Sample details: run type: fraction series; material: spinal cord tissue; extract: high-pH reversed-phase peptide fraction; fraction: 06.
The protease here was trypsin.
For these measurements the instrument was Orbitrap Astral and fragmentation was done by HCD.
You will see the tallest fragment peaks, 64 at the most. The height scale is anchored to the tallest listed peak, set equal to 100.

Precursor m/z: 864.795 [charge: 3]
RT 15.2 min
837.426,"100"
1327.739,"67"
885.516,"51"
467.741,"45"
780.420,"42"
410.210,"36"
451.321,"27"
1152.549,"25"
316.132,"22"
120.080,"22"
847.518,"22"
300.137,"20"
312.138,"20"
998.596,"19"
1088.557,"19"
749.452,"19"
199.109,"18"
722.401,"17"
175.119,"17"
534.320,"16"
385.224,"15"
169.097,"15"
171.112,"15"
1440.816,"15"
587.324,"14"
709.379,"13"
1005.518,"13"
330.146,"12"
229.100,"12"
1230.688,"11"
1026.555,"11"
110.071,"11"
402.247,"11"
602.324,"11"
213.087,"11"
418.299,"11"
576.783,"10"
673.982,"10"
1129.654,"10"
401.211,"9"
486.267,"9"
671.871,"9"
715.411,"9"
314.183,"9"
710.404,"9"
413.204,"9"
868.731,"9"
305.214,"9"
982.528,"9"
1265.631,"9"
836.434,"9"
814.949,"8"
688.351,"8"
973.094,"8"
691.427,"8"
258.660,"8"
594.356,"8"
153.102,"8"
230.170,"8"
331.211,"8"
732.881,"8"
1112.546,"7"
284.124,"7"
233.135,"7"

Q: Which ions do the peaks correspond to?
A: y1+ +R at 175.119; y3+ +GV at 331.211; y4+ +A at 402.247; y6+ +AE at 602.324; y7+ +L at 715.411; y9+ +GL at 885.516; y10+ +I at 998.596; y12+ +TM at 1230.688; y13+ +P at 1327.739; y14+ +L at 1440.816; b2+ +[+304.2071]-TQ at 534.320; b4+ +TS at 722.401; b5+ +D at 837.426; b7+ +PA at 1005.518; b8+ +M[+15.9949] at 1152.549; b9+ +L at 1265.631; y3-NH3+ at 314.183; y4-NH3+ at 385.224; b8-CH4SO+ at 1088.557; int PA at 169.097; int IG at 171.112; int PT at 199.109; int DP at 213.087; int DPA at 284.124; int PTM-H2O at 312.138; int PAM[+15.9949] at 316.132; int PTM at 330.146; cleaved tag at 305.214

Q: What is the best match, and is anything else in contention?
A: [+304.2071]-TQTSDPAM[+15.9949]LPTMIGLLAEAGVR (firm, 99%)

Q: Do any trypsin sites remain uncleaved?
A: Count: 0.

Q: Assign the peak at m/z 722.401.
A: m/z 722.401 is due to b4+, that is, the first 4 residues (TQTS), charge 1+.

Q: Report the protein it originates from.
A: D-3-phosphoglycerate dehydrogenase (PHGDH, O43175), residues 470 to 491.

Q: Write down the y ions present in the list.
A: y1, y3, y4, y6, y7, y9, y10, y12, y13 and y14.